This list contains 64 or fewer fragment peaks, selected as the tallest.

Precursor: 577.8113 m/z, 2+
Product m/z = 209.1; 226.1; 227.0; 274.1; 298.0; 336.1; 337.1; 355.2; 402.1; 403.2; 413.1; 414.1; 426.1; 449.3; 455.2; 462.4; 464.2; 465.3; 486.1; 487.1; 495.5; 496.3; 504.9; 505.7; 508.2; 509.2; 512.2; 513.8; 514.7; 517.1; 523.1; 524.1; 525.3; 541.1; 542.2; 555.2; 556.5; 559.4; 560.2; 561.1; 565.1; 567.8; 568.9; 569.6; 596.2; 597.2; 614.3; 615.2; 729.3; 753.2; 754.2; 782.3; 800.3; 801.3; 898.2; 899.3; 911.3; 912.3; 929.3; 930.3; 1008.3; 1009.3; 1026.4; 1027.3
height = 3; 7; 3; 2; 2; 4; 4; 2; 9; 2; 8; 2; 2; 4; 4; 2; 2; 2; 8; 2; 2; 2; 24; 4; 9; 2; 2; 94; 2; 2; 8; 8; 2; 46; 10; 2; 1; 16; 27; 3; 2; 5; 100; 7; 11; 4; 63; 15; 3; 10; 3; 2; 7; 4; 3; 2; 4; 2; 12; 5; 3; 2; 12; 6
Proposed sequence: KPEADPDRVK [99%]
PTMs: none
Elemental formula: C49H83N15O17
Error: -0.9 ppm
Bonds covered: 6 of 9
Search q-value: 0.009
Precursor neutral mass: 1153.608 Da
Residues the ladder does not order: P6-D7, R8-K10
Explained peaks: 209.1 b2-NH3, 226.1 b2, 402.1 y3, 403.2 y3+i, 426.1 b4, 465.3 y8²⁺, 504.9 b9²⁺ or y9-H2O²⁺, 513.8 y9²⁺, 523.1 b5-H2O, 541.1 b5, 542.2 b5+i, 568.9 precursor-H2O²⁺, 596.2 y5-H2O, 614.3 y5, 615.2 y5+i, 729.3 y6, 753.2 b7, 754.2 b7+i, 800.3 y7, 801.3 y7+i, 911.3 y8-H2O, 929.3 y8, 930.3 y8+i, 1026.4 y9, 1027.3 y9+i

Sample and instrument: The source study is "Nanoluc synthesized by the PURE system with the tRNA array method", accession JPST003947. Conditions of this sample: material: in vitro translated Nanoluc protein. Digestion was done with trypsin. Which instrument and fragmentation? LTQ Orbitrap Velos and CID. MS2 resolution: low (0.5 m/z tolerance).